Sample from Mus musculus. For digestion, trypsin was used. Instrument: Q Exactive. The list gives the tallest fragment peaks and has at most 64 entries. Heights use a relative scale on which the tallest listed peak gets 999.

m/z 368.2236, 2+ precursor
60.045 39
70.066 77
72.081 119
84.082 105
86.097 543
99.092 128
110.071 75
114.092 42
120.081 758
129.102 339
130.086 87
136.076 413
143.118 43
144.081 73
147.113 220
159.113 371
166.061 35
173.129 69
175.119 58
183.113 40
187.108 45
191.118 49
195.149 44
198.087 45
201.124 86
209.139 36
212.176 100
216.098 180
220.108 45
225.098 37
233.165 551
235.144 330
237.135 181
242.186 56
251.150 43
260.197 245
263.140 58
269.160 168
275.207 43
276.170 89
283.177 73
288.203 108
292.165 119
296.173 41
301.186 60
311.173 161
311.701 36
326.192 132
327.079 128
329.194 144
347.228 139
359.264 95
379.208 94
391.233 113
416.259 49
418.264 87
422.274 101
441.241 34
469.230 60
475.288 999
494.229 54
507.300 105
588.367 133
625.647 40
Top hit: FLGASLK
Conf.: almost certain
Also possible: none
Mods: none
Calculated monoisotopic mass: 734.4327 Da
Share of listed intensity explained: 50%
Bond coverage: 6 of 6
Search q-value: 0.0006
Neutral mass: 734.433 Da
Order taken from the database: none
Peak annotations: S immonium (60.05), K-NH3 immonium (84.08), L/I immonium (86.10), F immonium (120.08), y1-H2O (129.10), y1-NH3 (130.09), y1 (147.11), internal GAS-H2O (198.09), y4-NH3²⁺ (201.12), internal GAS (216.10), a2 (233.17), y2-H2O (242.19), y2 (260.20), y3 (347.23), y4 (418.26), y5 (475.29), y6 (588.37)